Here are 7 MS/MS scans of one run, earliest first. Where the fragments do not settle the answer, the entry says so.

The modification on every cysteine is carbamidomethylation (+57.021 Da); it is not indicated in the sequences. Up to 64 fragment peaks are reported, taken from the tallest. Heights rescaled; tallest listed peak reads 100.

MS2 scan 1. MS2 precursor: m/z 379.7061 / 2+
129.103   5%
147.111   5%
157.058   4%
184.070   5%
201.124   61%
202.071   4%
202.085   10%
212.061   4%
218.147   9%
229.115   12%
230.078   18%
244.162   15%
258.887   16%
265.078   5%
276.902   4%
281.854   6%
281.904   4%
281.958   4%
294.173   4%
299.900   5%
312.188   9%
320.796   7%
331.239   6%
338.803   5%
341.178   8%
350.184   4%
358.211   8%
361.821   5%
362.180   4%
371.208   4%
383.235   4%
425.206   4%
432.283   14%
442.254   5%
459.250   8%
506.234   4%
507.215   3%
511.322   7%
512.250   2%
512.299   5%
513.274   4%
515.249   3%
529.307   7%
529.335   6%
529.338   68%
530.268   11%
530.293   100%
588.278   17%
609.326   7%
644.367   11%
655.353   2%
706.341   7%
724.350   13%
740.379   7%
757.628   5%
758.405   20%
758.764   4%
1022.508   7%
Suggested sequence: NDPTLAK
Match probability: 90%
Formula: C32H55N9O12
Assignments:
129.103   5% = y1-H2O
147.111   5% = y1
157.058   4% = ?
184.070   5% = ?
201.124   61% = y2-NH3
202.071   4% = ?
202.085   10% = a2
212.061   4% = ?
218.147   9% = y2
229.115   12% = ?
230.078   18% = b2
244.162   15% = ?
258.887   16% = ?
265.078   5% = ?
276.902   4% = ?
281.854   6% = ?
281.904   4% = ?
281.958   4% = ?
294.173   4% = ?
299.900   5% = ?
312.188   9% = ?
320.796   7% = ?
331.239   6% = y3
338.803   5% = ?
341.178   8% = ?
350.184   4% = ?
358.211   8% = ?
361.821   5% = ?
362.180   4% = ?
371.208   4% = ?
383.235   4% = ?
425.206   4% = ?
432.283   14% = y4
442.254   5% = ?
459.250   8% = ?
506.234   4% = ?
507.215   3% = ?
511.322   7% = y5-H2O
512.250   2% = ?
512.299   5% = y5-NH3
513.274   4% = ?
515.249   3% = ?
529.307   7% = ?
529.335   6% = y5
529.338   68% = ?
530.268   11% = ?
530.293   100% = ?
588.278   17% = ?
609.326   7% = ?
644.367   11% = y6
655.353   2% = ?
706.341   7% = ?
724.350   13% = ?
740.379   7% = ?
757.628   5% = ?
758.405   20% = prec
758.764   4% = ?
1022.508   7% = ?

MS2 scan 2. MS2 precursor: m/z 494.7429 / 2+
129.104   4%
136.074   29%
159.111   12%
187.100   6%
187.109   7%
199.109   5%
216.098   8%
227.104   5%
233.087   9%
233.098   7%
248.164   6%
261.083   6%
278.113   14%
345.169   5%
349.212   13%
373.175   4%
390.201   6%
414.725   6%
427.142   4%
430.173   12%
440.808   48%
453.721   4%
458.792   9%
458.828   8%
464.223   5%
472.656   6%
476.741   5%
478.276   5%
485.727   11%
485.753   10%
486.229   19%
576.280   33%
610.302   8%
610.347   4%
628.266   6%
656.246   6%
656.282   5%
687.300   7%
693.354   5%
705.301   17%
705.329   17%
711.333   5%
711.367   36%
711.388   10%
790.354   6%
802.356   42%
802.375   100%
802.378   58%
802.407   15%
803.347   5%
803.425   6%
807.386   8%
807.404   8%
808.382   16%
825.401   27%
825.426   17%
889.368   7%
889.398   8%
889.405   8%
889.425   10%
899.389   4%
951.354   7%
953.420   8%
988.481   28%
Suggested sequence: VSPEWNEK
Match probability: 85%
Formula: C44H65N11O15
Assignments:
129.104   4% = y1-H2O
136.074   29% = ?
159.111   12% = a2
187.100   6% = ?
187.109   7% = b2
199.109   5% = ?
216.098   8% = ?
227.104   5% = ?
233.087   9% = ?
233.098   7% = ?
248.164   6% = ?
261.083   6% = ?
278.113   14% = ?
345.169   5% = ?
349.212   13% = ?
373.175   4% = y3-NH3
390.201   6% = y3
414.725   6% = ?
427.142   4% = ?
430.173   12% = EWN internal
440.808   48% = ?
453.721   4% = ?
458.792   9% = ?
458.828   8% = ?
464.223   5% = ?
472.656   6% = ?
476.741   5% = ?
478.276   5% = ?
485.727   11% = prec-H2O(2+)
485.753   10% = ?
486.229   19% = prec-NH3(2+)
576.280   33% = y4
610.302   8% = ?
610.347   4% = ?
628.266   6% = ?
656.246   6% = ?
656.282   5% = ?
687.300   7% = y5-H2O
693.354   5% = ?
705.301   17% = ?
705.329   17% = y5
711.333   5% = ?
711.367   36% = ?
711.388   10% = ?
790.354   6% = ?
802.356   42% = ?
802.375   100% = y6
802.378   58% = ?
802.407   15% = ?
803.347   5% = ?
803.425   6% = ?
807.386   8% = ?
807.404   8% = ?
808.382   16% = ?
825.401   27% = ?
825.426   17% = ?
889.368   7% = ?
889.398   8% = ?
889.405   8% = y7
889.425   10% = ?
899.389   4% = ?
951.354   7% = ?
953.420   8% = ?
988.481   28% = prec

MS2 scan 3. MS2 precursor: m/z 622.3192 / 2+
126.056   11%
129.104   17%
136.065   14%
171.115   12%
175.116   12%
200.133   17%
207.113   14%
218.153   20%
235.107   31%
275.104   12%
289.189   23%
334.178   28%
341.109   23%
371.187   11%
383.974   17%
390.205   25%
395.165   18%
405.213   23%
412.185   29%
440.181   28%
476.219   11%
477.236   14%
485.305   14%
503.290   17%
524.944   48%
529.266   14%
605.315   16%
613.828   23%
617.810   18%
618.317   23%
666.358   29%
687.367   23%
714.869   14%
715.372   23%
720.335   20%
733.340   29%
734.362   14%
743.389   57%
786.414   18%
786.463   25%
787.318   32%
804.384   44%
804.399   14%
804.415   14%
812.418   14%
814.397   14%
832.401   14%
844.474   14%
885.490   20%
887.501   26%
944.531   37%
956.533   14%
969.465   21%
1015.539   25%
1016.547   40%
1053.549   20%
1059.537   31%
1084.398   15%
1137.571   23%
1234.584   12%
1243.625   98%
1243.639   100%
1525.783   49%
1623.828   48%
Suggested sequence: unassigned

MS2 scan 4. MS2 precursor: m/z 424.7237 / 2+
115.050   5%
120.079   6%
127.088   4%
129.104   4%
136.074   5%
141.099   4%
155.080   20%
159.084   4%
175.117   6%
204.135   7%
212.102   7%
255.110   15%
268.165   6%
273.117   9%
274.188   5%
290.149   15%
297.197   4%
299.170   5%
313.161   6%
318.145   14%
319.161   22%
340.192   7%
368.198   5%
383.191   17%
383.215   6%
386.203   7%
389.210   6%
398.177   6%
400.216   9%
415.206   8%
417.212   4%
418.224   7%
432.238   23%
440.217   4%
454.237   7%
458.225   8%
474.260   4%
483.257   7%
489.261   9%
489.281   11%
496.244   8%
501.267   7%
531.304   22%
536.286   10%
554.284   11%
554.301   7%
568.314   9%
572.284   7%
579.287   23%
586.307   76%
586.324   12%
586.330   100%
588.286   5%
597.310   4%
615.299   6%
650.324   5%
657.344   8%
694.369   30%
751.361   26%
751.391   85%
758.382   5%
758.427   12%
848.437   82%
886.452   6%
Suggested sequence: unidentified

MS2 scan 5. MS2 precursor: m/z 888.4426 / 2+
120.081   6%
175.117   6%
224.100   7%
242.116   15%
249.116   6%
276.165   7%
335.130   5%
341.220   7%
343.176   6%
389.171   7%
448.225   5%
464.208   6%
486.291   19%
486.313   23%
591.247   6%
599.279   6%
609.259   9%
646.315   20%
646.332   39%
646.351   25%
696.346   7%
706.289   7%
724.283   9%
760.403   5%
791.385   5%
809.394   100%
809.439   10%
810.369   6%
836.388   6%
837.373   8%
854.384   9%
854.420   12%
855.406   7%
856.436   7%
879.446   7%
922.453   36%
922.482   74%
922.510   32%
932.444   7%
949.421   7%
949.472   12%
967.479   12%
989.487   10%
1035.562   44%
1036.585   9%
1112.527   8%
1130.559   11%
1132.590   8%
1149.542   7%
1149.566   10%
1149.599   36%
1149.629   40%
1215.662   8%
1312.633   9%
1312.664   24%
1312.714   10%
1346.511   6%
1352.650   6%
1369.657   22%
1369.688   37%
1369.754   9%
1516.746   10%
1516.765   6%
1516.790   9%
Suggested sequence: none found

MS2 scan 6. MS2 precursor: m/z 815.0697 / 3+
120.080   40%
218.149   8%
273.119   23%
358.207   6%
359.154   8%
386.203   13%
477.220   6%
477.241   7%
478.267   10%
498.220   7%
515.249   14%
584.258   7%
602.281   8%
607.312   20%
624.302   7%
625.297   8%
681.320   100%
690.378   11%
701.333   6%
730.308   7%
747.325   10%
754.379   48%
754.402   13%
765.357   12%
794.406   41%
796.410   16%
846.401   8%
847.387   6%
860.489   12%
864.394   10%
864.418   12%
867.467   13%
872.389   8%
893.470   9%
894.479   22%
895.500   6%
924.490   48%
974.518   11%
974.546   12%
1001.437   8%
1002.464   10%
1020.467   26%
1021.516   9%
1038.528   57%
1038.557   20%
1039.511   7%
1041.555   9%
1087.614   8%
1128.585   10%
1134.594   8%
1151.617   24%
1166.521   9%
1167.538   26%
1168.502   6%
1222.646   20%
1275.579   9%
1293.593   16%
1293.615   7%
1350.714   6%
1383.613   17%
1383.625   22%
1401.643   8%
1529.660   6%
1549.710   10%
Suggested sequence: not identified

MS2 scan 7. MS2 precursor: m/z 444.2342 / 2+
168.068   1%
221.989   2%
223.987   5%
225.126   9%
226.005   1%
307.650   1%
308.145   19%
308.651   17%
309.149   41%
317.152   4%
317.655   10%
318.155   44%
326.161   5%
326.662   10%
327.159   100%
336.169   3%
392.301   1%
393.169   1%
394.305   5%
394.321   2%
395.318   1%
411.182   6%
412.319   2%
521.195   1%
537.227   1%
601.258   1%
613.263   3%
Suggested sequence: unassigned

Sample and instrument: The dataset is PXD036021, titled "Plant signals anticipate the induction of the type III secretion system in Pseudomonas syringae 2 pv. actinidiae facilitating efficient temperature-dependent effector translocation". Sample from Pseudomonas syringae. Secretome of Pseudomonas syringae pv. actinidiae biovar 3 was compared after 24 h in hrp-inducing minimal medium with or without kiwifruit or tomato leaf extract. The study asks how plant signals and temperature affect type III secretion and protein secretion. Sample details: material: culture supernatant (secretome); medium: hrp-inducing minimal medium (HIM). The digesting enzyme was trypsin. Spectra from TripleTOF 5600.